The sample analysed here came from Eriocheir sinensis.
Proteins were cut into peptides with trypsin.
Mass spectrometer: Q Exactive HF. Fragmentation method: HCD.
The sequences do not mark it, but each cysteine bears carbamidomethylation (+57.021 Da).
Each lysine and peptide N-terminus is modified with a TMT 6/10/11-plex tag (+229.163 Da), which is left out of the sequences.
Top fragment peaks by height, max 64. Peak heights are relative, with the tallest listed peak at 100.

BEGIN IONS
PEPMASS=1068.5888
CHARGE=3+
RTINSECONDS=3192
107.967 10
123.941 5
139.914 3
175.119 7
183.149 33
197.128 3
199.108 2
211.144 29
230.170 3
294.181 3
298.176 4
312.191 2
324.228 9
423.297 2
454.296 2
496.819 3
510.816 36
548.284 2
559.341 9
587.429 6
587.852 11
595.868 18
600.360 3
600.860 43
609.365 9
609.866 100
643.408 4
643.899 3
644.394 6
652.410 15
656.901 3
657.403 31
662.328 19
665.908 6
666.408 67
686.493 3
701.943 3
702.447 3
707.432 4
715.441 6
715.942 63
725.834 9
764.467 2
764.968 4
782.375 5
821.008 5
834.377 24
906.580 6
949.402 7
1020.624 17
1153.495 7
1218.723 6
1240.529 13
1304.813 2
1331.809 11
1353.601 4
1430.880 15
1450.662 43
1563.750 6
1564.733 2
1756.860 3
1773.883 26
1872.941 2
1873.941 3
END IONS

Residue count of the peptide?
Length: 25 residues.

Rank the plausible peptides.
KVGYNPTIVPILPISGFN[Deamidated]GDNMLER (almost certain)

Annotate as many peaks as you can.
609.866 -> b7 2+, 666.408 -> b8 2+, 715.942 -> b9 2+, 1450.662 -> y13, 600.860 -> b7-H2O 2+, 510.816 -> b5 2+, 183.149 -> internal PI-CO, 657.403 -> b8-H2O 2+, 211.144 -> internal PI, 1773.883 -> y16, 834.377 -> y7, 662.328 -> y5, 1020.624 -> b5, 1430.880 -> b9, 1240.529 -> y11, 1331.809 -> b8, 324.228 -> internal PIL, 559.341 -> b6 2+, 725.834 -> y13 2+, 175.119 -> y1, 949.402 -> y8, 1153.495 -> y10, 1563.750 -> y14, 1218.723 -> b7, 906.580 -> b4, 587.429 -> b1, 782.375 -> y14 2+, 821.008 -> b11 2+, 707.432 -> b9-NH3 2+, 298.176 -> internal PIS, 764.968 -> b10 2+ iso1, 1353.601 -> y12, 1873.941 -> y17 iso1, 686.493 -> b2, 230.170 -> whole tag, 294.181 -> internal PTI-H2O, 197.128 -> internal VP, 1756.860 -> y16-NH3, 764.467 -> b10 2+, 423.297 -> internal IVPI, 312.191 -> internal PTI, 199.108 -> internal PT, 1872.941 -> y17, 548.284 -> y4

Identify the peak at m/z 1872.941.
The annotation at m/z 1872.941 is y17, which stands for the last 17 residues (VPILPISGFNGDNMLER), charge 1+.